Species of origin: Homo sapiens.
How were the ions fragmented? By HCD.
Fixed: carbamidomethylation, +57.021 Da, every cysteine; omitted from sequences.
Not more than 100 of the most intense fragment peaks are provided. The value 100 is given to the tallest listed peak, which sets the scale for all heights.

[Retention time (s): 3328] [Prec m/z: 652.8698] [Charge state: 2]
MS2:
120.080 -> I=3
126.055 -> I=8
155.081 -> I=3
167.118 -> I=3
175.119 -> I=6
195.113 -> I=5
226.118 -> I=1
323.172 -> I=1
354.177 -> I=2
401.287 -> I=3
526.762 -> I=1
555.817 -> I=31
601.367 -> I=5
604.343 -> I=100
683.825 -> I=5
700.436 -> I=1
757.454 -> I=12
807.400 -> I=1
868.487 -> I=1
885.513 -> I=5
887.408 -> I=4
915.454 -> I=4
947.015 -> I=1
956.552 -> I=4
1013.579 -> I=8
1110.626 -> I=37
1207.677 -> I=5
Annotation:
m/z 175.119: y1 +R
m/z 401.287: y3 +LL
m/z 601.367: y5 +AE
m/z 700.436: y6 +V
m/z 757.454: y7 +G
m/z 885.513: y8 +Q
m/z 956.552: y9 +A
m/z 1013.579: y10 +G
m/z 1110.626: y11 +P
m/z 555.817: y11++
m/z 1207.677: y12 +P
m/z 604.343: y12++
m/z 195.113: b2 +PP
m/z 868.487: y8-NH3
m/z 167.118: a2
m/z 155.081: internal PG
m/z 226.118: internal PGA
m/z 323.172: internal PPGA
m/z 354.177: internal PGAQ
Rank 1: PPPGAQGVAELLR (confident)
Modified residues: none; Precursor error: +0.2 ppm; Bond coverage: 10 of 12; Protein match: Malonyl-CoA-acyl carrier protein transacylase, mitochondrial (MCAT, Q8IVS2); Residues: 28-40; Neutral mass: 1303.725 Da; Residues the ladder does not order: A9-E10